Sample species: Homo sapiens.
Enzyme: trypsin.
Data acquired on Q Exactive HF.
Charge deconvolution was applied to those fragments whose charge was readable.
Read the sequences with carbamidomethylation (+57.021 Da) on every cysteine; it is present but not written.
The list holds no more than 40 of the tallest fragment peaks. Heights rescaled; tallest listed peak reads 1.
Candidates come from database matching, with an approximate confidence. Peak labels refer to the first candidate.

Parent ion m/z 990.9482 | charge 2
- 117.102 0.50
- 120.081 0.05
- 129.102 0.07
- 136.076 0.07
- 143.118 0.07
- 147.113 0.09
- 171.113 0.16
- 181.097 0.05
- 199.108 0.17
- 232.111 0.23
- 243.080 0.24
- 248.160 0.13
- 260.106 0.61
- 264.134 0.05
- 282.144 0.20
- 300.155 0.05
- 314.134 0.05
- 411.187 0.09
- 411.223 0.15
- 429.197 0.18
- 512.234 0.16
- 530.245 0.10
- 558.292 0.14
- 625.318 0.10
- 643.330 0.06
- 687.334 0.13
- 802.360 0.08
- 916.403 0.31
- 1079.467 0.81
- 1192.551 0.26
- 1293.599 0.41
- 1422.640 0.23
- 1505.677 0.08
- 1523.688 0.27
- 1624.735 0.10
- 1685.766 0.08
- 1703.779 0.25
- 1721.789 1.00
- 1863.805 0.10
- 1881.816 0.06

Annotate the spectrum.
147.11 is y1 +K; 248.16 is y2 +T; 411.22 is y3 +Y; 558.29 is y4 +F; 687.33 is y5 +E; 802.36 is y6 +D; 916.40 is y7 +N; 1079.47 is y8 +Y; 1192.55 is y9 +I; 1293.60 is y10 +T; 1422.64 is y11 +E; 1523.69 is y12 +T; 1624.74 is y13 +T; 1721.79 is y14 +P; 1881.82 is y15 +C; 260.11 is b2 +VC; 129.10 is y1-H2O; 1505.68 is y12-H2O; 1703.78 is y14-H2O; 1863.81 is y15-H2O; 232.11 is a2; 171.11 is int. PT-CO; 181.10 is int. PT-H2O; 199.11 is int. PT; 282.14 is int. PTT-H2O; 300.16 is int. PTT; 429.20 is int. PTTE; 530.25 is int. PTTET; 643.33 is int. PTTETI; 120.08 is imm(F); 136.08 is imm(Y)

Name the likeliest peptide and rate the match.
VCPTTETIYNDEFYTK
Probability: 99%